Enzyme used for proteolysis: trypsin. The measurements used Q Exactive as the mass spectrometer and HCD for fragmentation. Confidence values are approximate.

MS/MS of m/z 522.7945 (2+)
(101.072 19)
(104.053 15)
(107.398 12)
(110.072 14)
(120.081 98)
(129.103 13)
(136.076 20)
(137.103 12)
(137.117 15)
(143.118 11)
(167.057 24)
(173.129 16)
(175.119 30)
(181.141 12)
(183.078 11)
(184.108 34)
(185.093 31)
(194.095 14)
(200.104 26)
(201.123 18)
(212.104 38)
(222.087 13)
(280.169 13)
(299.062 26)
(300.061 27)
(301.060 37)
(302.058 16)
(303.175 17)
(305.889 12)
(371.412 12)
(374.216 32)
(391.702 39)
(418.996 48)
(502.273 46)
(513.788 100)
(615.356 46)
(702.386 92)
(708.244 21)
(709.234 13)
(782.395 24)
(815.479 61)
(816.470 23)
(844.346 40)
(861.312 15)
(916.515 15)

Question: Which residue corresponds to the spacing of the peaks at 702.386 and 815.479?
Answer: Gap of 113.093 observed, consistent with residue mass 113.084 for leucine or isoleucine (L/I).

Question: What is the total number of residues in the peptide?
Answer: 9 residues.

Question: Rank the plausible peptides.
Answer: QTLSLQAQR
ID confidence: 99%

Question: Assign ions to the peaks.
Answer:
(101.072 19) a1
(104.053 15) none
(107.398 12) none
(110.072 14) none
(120.081 98) none
(129.103 13) none
(136.076 20) none
(137.103 12) none
(137.117 15) none
(143.118 11) none
(167.057 24) none
(173.129 16) none
(175.119 30) y1
(181.141 12) none
(183.078 11) none
(184.108 34) none
(185.093 31) none
(194.095 14) none
(200.104 26) none
(201.123 18) none
(212.104 38) b2-H2O
(222.087 13) none
(280.169 13) none
(299.062 26) none
(300.061 27) none
(301.060 37) none
(302.058 16) none
(303.175 17) y2
(305.889 12) none
(371.412 12) none
(374.216 32) y3
(391.702 39) none
(418.996 48) none
(502.273 46) y4
(513.788 100) precursor-H2O^2
(615.356 46) y5
(702.386 92) y6
(708.244 21) none
(709.234 13) none
(782.395 24) none
(815.479 61) y7
(816.470 23) none
(844.346 40) none
(861.312 15) none
(916.515 15) y8

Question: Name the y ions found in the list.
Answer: y1, y2, y3, y4, y5, y6, y7 and y8.

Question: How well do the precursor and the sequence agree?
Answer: Calculation gives m/z 522.7935, hence an error of +2.0 ppm.

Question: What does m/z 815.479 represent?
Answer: m/z 815.479 = y7; the last 7 residues (LSLQAQR), charge 1+.

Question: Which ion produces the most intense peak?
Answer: m/z 513.788 is labelled precursor-H2O^2, which refers to the whole peptide after loss of water.